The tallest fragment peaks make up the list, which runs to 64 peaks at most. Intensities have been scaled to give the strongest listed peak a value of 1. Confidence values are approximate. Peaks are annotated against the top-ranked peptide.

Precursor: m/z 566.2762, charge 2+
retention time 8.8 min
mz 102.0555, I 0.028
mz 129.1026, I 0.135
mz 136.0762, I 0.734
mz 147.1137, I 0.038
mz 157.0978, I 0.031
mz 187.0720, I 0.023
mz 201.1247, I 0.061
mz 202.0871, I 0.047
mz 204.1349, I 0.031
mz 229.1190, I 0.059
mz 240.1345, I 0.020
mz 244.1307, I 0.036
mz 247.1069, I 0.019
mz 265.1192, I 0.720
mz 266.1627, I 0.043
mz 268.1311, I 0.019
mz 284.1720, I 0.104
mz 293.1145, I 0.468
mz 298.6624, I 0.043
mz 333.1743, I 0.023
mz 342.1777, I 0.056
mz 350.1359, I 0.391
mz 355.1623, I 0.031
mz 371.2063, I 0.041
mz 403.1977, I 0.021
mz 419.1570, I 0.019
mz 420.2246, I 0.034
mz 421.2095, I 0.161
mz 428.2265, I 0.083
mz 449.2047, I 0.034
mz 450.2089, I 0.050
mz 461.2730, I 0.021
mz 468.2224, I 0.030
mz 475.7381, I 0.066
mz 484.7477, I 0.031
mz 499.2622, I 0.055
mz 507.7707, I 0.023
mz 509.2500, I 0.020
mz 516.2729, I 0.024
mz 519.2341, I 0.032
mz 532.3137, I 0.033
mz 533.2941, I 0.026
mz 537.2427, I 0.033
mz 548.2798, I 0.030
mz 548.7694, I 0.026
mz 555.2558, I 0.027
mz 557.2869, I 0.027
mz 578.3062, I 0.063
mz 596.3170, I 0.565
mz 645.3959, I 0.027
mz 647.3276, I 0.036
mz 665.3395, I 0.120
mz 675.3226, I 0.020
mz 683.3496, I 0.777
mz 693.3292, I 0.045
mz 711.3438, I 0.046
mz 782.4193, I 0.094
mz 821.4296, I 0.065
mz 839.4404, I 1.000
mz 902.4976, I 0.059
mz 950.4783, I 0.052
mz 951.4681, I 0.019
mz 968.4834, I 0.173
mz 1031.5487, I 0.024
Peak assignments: y1 +K at 147.1137; y2 +H at 284.1720; y3 +S at 371.2063; y4 +G at 428.2265; y5 +A at 499.2622; y6 +P at 596.3170; y6²⁺ at 298.6624; y7 +S at 683.3496; y7²⁺ at 342.1777; y8 +V at 782.4193; y9 +G at 839.4404; y9²⁺ at 420.2246; y10 +E at 968.4834; y10²⁺ at 484.7477; b2 +YE at 293.1145; b3 +G at 350.1359; b4 +V at 449.2047; y1-H2O at 129.1026; y2-H2O at 266.1627; y6-H2O at 578.3062; y7-H2O at 665.3395; y7-H2O²⁺ at 333.1743; y9-H2O at 821.4296; y10-H2O at 950.4783; y10-H2O²⁺ at 475.7381; a2 at 265.1192; a4 at 421.2095; internal GV at 157.0978; internal EG at 187.0720; internal GVS at 244.1307; internal PAGSH at 450.2089; imm E at 102.0555; imm Y at 136.0762
Candidates, best first:
  YEGVSPAGSHK 0.99
Modified residues: none; Elemental formula: C49H74N14O17; Intensity explained: 87%; Cleavages seen: 10 of 10; Precursor neutral mass: 1130.538 Da

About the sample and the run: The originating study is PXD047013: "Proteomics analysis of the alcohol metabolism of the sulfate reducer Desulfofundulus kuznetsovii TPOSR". Sample organism: Desulfofundulus sp. TPOSR. Sample details: strain: TPOSR (DSM 110707); genome: GCF_011393055.1; material: cells; treatment: lactate (20 mM) as electron donor; time: mid-exponential phase. Digestion: trypsin. Instrument: Orbitrap Exploris 480 (fragmentation by HCD).